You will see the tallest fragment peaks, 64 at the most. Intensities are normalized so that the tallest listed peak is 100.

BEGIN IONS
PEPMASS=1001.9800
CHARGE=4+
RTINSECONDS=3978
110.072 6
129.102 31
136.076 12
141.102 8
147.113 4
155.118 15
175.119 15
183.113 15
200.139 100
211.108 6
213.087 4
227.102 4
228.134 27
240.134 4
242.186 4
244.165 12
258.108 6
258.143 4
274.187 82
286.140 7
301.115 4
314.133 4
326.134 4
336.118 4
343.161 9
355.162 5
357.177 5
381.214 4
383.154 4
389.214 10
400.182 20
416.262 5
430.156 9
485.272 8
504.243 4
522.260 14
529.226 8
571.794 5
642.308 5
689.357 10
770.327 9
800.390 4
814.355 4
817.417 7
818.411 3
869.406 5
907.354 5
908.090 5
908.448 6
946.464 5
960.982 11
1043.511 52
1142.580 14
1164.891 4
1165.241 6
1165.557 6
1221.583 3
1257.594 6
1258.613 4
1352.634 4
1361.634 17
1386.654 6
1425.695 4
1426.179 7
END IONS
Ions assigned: 175.119 y1; 274.187 y2; 389.214 y3; 504.243 y4; 689.357 y6; 817.417 y7; 946.464 y8; 1043.511 y9; 522.260 y9(2+); 1142.580 y10; 571.794 y10(2+); 1257.594 y11; 1386.654 y12; 908.448 y16(2+); 1361.634 y24(2+); 908.090 y24(3+); 1164.891 y31(3+); 1221.583 y33(3+); 228.134 b2; 343.161 b3; 400.182 b4; 814.355 b8; 800.390 y7-NH3; 1352.634 y24-H2O(2+); 211.108 b2-NH3; 326.134 b3-NH3; 383.154 b4-NH3; 200.139 a2; 227.102 internal-PE; 240.134 internal-KE-H2O; 242.186 internal-IK; 258.108 internal-EQ; 258.143 internal-KE; 286.140 internal-IDG; 301.115 internal-ENG; 355.162 internal-PEQ; 430.156 internal-ENGE; 110.072 Imm-H
Best candidate: NIDGIGDQ[Deamidated]EVIKPENGEHQDSTLKEDVPEQGKDDVR - likely, 75%; alternatively NIDGIGDQEVIKPENGEHQDSTLKEDVPEQGKDDVR via the M+1 peak - unlikely, 10%; alternatively NIDGIGDQEVIKPEN[Deamidated]GEHQDSTLKEDVPEQGKDDVR - unlikely, 10%
Taxon: Homo sapiens
Measured neutral mass: 4003.891 Da

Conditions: Organism: Homo sapiens. Recorded for this sample: strain: ZR-75-1; material: cultured breast cancer cells; health: breast carcinoma cell line; method: label-free LC-MS/MS, Q Exactive. Digestion was done with trypsin. The technique used to fragment the peptides was HCD.